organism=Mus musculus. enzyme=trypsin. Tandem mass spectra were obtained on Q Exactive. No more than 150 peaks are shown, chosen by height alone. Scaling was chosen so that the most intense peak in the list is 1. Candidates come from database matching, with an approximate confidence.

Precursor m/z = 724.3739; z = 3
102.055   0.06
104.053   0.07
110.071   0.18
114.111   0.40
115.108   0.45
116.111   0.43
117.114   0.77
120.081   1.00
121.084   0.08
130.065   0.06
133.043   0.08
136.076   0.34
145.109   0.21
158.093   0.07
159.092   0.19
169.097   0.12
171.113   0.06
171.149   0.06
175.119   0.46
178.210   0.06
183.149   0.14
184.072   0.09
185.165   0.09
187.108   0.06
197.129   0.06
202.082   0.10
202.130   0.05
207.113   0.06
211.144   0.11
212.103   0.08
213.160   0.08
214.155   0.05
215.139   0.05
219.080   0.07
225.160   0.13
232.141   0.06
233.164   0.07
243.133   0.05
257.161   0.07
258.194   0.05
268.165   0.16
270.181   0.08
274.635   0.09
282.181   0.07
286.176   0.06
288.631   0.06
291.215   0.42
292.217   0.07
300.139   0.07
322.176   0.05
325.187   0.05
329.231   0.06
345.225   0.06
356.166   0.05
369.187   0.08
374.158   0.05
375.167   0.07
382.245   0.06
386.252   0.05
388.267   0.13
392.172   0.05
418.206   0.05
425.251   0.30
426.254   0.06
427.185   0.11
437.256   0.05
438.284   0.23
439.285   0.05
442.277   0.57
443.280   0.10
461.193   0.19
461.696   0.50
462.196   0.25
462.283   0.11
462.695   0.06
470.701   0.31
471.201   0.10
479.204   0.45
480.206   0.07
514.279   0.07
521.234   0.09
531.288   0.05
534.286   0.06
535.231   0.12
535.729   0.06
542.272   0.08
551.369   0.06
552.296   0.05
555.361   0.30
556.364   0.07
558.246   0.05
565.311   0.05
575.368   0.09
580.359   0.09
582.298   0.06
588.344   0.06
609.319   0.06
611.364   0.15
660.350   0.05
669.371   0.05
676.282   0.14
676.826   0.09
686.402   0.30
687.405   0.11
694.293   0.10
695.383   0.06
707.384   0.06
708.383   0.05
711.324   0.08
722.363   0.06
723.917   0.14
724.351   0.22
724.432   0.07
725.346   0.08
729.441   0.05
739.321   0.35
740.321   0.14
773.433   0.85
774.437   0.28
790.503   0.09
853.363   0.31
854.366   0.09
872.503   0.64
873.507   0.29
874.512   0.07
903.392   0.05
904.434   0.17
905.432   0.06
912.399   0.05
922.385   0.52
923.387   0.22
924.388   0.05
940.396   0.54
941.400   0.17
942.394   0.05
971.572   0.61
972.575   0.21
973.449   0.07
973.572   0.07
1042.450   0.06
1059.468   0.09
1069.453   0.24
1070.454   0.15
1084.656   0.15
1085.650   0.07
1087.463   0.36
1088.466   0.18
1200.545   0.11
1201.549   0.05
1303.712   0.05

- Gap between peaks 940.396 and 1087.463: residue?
  Between the peaks lies a gap of 147.067, matching phenylalanine (F), for which the residue mass is 147.068.

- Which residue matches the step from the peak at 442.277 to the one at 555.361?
  Observed difference: 113.084. Matching residue: leucine or isoleucine (L/I). Residue mass: 113.084.

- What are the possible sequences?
  [iTRAQ4plex]-SC[Carbamidomethyl]SPYNSFIVVSMLPAVR, probability 99%

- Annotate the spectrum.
  y1 (175.119), y3 (345.225), y4 (442.277), y5 (555.361), y6 (686.402), y7 (773.433), y8 (872.503), y9 (971.572), y10 (1084.656), b1 (232.141), b2 (392.172), b3 (479.204), b5 (739.321), b6 (853.363), b7 (940.396), b8 (1087.463), b9 (1200.545), y1-17 (158.093), y2-17 (257.161), y4-17 (425.251), y6-17 (669.371), b2-18 (374.158), b3-18 (461.193), b4-18 (558.246), b7-18 (922.385), b8-18 (1069.453), a5 (711.324), a7 (912.399), a8 (1059.468), internal PA (169.097), internal AV (171.113), internal LP-28 (183.149), internal NS-18 (184.072), internal IV-28 (185.165), internal VS (187.108), internal NS (202.082), internal LP (211.144), internal IV (213.160), internal SM (219.080), internal PAV (268.165), internal LPA (282.181), internal VVS (286.176), internal PYN (375.167), internal SPYN (462.196), immonium M (104.053), immonium F (120.081), immonium C(cam) (133.043), immonium Y (136.076), intact tag (145.109), tag reporter (114.111), tag reporter (115.108), tag reporter (116.111), tag reporter (117.114), immonium F 13C (121.084), y4-17 13C (426.254), y4 13C (443.280), b3 13C (480.206), y5 13C (556.364), y6 13C (687.405), b5 13C (740.321), y7 13C (774.437), b6 13C (854.366), y8 13C (873.507), y8 13C2 (874.512), b7-18 13C (923.387), b7-18 13C2 (924.388), b7 13C (941.400), y9 13C (972.575), y9 13C2 (973.572), b8-18 13C (1070.454), y10 13C (1085.650), b8 13C (1088.466), b9 13C (1201.549)

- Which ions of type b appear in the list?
  b1, b2, b3, b5, b6, b7, b8 and b9.